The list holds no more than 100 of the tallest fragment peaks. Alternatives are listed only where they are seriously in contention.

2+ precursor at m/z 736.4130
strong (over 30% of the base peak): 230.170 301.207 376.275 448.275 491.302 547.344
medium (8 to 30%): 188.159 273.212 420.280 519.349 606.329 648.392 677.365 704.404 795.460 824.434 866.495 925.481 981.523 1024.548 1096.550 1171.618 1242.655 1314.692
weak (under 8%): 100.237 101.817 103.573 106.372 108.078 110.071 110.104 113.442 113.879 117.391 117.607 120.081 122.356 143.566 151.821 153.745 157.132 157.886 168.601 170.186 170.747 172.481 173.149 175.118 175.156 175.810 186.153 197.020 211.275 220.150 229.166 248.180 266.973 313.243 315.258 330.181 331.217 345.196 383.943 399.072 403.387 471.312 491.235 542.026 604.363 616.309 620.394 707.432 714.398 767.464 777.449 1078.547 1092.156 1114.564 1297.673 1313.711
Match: (tmt)-AFVTFADDK(tmt)
Reliability: 0.99
Modifications: a TMT 6/10/11-plex tag on the N-terminus and a TMT 6/10/11-plex tag on K9; Elemental formula: C63[13C]8H108N12[15N]2O19; Calculated monoisotopic mass: 1470.8124 Da; Mass error: -0.7 ppm; Bond coverage: 8 of 8; Protein: TAR DNA-binding protein 43 (Tardbp, Q921F2); Protein positions: 230-238; Precursor neutral mass: 1470.811 Da; Termini: one end was not made by the enzyme; Stretches of unproven order: none
Peak identities: imm(F) at 120.081; whole tag at 230.170; a1 at 273.212; b1 at 301.207; y4-H2O^2 at 330.181; y1 at 376.275; a2 at 420.280; b2 at 448.275; y2 at 491.302; a3 at 519.349; b3 at 547.344; y3 at 606.329; a4 at 620.394; b4 at 648.392; y4 at 677.365; a5 at 767.464; b5-H2O at 777.449; b5 at 795.460; y5 at 824.434; b6 at 866.495; y6 at 925.481; b7 at 981.523; y7 at 1024.548; b8-H2O at 1078.547; b8 at 1096.550; y8 at 1171.618

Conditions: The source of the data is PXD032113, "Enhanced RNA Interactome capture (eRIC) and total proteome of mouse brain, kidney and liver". The biological source of the sample is Mus musculus. Organ cryosections UV-crosslinked (254 nm) or not, lysed, poly(A) RNPs captured on LNA2.T beads and RNase-eluted; SP3 digestion, TMT10plex labelling, high-pH fractionation; nano-LC C18 on Orbitrap Fusion Lumos, positive DDA. Conditions of this sample: strain: C57BL/6J; genotype: wild type. The digesting enzyme was trypsin. MS instrument: Orbitrap Fusion Lumos.